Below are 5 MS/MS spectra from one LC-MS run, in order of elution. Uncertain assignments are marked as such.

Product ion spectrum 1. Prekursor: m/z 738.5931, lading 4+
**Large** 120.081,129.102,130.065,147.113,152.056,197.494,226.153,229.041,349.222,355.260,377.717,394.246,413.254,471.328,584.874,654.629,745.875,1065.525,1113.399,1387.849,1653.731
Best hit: KPPAPPS(+79.97)PVQSQS(+79.97)PSTNWS(+79.97)PAVPVKK
Conf.: 30%
Other candidates: KPPAPPS(+79.97)PVQS(+79.97)QSPSTNWS(+79.97)PAVPVKK - 10%; other - 60%
These differ only in where the modification sits.
Identified fragments (first sequence): 129.10 -> y1-H2O, 147.11 -> y1, 226.15 -> b2, 377.72 -> b8-H3PO4^2+, 394.25 -> b4, 471.33 -> y4, 745.88 -> y13^2+

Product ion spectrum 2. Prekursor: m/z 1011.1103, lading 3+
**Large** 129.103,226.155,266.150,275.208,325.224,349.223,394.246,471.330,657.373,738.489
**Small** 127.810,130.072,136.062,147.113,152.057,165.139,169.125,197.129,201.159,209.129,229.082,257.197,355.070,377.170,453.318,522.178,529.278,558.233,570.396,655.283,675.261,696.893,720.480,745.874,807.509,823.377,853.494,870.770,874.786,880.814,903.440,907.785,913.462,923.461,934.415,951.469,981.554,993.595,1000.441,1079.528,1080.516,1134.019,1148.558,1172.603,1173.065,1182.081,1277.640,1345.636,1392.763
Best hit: KPPAPPS(+79.97)PVQS(+79.97)QS(+79.97)PSTNWS(+79.97)PAVPVKK
Conf.: 95%
Identified fragments: 129.10 -> y1-H2O, 147.11 -> y1, 197.13 -> internal PV, 209.13 -> b2-NH3, 226.16 -> b2, 257.20 -> y2-H2O, 266.15 -> internal PPA, 275.21 -> y2, 325.22 -> internal PVK, 394.25 -> b4, 453.32 -> y4-H2O, 471.33 -> y4, 522.18 -> internal WS(+79.97)PA, 558.23 -> internal PPS(+79.97)PV, 570.40 -> y5, 657.37 -> b7-H3PO4, 738.49 -> y7, 745.87 -> y13^2+, 807.51 -> y8-H3PO4, 853.49 -> b9-H3PO4, 951.47 -> b9, 981.55 -> b10-H3PO4, 993.60 -> y9-H3PO4, 1079.53 -> b10, 1148.56 -> b11-H3PO4, 1392.76 -> y13-H3PO4

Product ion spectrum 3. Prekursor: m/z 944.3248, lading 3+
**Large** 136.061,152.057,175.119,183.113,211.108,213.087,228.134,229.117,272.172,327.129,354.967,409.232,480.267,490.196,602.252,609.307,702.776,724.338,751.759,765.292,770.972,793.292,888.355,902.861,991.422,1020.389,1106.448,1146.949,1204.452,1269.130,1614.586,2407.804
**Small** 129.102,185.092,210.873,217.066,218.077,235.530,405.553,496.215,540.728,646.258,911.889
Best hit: INPDNYGMDLNS(+79.97)DDS(+79.97)T(+79.97)DDEAHPR
Conf.: 35%
Other candidates: INPDNY(+79.97)GMDLNS(+79.97)DDS(+79.97)TDDEAHPR - 20%; INPDNY(+79.97)GMDLNSDDS(+79.97)T(+79.97)DDEAHPR - 15%; INPDNY(+79.97)GMDLNS(+79.97)DDST(+79.97)DDEAHPR - 10%; other - 20%
These differ only in where the modification sits.
Identified fragments (first sequence): 175.12 -> y1, 211.11 -> b2-NH3, 228.13 -> b2, 272.17 -> y2, 327.13 -> internal NPD, 409.23 -> y3, 480.27 -> y4, 490.20 -> internal PDNY, 609.31 -> y5, 724.34 -> y6, 888.36 -> b8-NH3

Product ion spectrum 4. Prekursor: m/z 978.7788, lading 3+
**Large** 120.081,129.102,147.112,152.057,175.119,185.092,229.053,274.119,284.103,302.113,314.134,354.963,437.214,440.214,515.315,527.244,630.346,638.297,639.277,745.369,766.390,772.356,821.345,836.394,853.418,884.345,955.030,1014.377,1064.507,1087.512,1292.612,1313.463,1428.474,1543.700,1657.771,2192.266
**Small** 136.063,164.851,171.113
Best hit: KFTNFQSPNIDPTEENDLDDS(+79.97)LSVK as its M+1 isotope
Conf.: 45%
Other candidates: KFTNFQSPNIDPTEENDLDDSLS(+79.97)VK as its M+1 isotope - 45%
These differ only in where the modification sits.
Identified fragments (first sequence): 120.08 -> imm(F), 129.10 -> y1-H2O, 147.11 -> y1, 185.09 -> internal SP, 314.13 -> internal DPT, 440.21 -> internal PNID, 515.32 -> y5-H3PO4, 630.35 -> y6-H3PO4, 638.30 -> b11-NH3^2+, 745.37 -> y7-H3PO4, 766.39 -> b6, 772.36 -> y14-H3PO4^2+, 821.35 -> y14^2+, 836.39 -> b7-NH3, 853.42 -> b7, 1064.51 -> b9, 1087.51 -> y10-H3PO4, 1292.61 -> b11, 1543.70 -> y14-H3PO4

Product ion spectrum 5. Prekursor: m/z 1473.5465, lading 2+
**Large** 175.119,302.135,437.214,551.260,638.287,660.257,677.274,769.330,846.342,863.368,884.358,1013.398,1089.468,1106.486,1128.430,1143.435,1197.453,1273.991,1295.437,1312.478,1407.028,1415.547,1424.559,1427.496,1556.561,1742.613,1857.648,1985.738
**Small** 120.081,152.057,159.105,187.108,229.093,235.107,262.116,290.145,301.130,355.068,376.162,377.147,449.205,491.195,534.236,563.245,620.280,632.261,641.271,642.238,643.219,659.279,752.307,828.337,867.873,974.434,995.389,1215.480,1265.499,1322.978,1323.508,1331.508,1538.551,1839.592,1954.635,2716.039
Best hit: SVDFNNWKDWEDDS(+79.97)DEDMSNFDR
Conf.: 99%
Identified fragments: 120.08 -> imm(F), 175.12 -> y1, 187.11 -> b2, 229.09 -> internal NN, 262.12 -> internal FN, 290.15 -> y2, 301.13 -> internal NW, 302.14 -> b3, 376.16 -> internal FNN, 377.15 -> internal DFN, 437.21 -> y3, 449.21 -> b4, 534.24 -> y4-NH3, 551.26 -> y4, 563.25 -> b5, 620.28 -> y5-H2O, 638.29 -> y5, 659.28 -> b6-H2O, 660.26 -> b6-NH3, 752.31 -> y6-NH3, 769.33 -> y6, 846.34 -> b7-NH3, 863.37 -> b7, 884.36 -> y7, 974.43 -> b8-NH3, 995.39 -> y8-H2O, 1013.40 -> y8, 1089.47 -> b9-NH3, 1106.49 -> b9, 1128.43 -> y9, 1143.44 -> y18-H3PO4^2+, 1197.45 -> y10-H3PO4, 1273.99 -> y20-H3PO4^2+, 1295.44 -> y10, 1312.48 -> y11-H3PO4, 1322.98 -> y20^2+, 1331.51 -> y21-H3PO4^2+, 1424.56 -> parent-H3PO4^2+, 1427.50 -> y12-H3PO4, 1742.61 -> y14-H3PO4, 1857.65 -> y15-H3PO4, 1985.74 -> y16-H3PO4

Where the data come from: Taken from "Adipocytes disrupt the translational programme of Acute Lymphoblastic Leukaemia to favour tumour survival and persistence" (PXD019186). Species: Homo sapiens. The study asks how bone marrow adipocytes change the signalling of acute lymphoblastic leukaemia cells. Nalm-6 cells were co-cultured with 3T3-L1 adipocytes or pre-adipocytes for 24 or 72 h, then profiled by label-free phosphoproteomics. There were two biological replicates per condition, each injected twice. Recorded for this sample: strain: Nalm-6; material: leukaemia cells isolated from co-culture; health: acute lymphoblastic leukaemia; medium: RPMI 1640 with 10% FBS; extract: phosphopeptides (TiO2 enrichment). The protease used was trypsin. The mass spectrometer was Q Exactive.